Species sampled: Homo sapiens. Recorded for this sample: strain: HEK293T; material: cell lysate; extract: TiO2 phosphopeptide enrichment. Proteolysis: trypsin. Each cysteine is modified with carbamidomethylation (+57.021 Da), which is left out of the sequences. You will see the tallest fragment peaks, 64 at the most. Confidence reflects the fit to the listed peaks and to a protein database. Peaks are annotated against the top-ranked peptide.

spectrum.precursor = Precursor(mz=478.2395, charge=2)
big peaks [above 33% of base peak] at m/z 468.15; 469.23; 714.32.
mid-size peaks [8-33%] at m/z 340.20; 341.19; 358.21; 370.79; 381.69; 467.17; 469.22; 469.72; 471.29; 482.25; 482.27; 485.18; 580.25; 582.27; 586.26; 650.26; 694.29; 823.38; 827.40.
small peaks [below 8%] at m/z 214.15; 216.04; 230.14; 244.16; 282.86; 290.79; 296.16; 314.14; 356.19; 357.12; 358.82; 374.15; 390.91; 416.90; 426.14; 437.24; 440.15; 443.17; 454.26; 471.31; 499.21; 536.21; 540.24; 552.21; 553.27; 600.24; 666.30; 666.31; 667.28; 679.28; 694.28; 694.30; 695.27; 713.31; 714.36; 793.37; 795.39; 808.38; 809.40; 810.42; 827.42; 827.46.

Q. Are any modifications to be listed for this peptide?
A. Yes, modified as follows: phosphorylation on Y3.

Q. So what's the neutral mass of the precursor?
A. 954.464 Da, the result of (m/z minus 1.00728) times 2.

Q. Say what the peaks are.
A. 244.16 y2 | 358.21 y3 | 471.29 y4 | 714.32 y5 | 827.40 y6 | 485.18 b3 | 340.20 y3-H2O | 454.26 y4-NH3 | 467.17 b3-H2O | 468.15 b3-NH3 | 580.25 b4-H2O | 694.30 b5-H2O | 695.27 b5-NH3 | 214.15 a2 | 469.23 precursor-H2O++ | 469.72 precursor-NH3++

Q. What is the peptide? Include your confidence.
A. QLY[Phospho]LNPK
P(correct): 99%
Could also be: n/a

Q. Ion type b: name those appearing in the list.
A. b3.

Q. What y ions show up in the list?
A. y2, y3, y4, y5 and y6.

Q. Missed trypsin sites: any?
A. None were missed.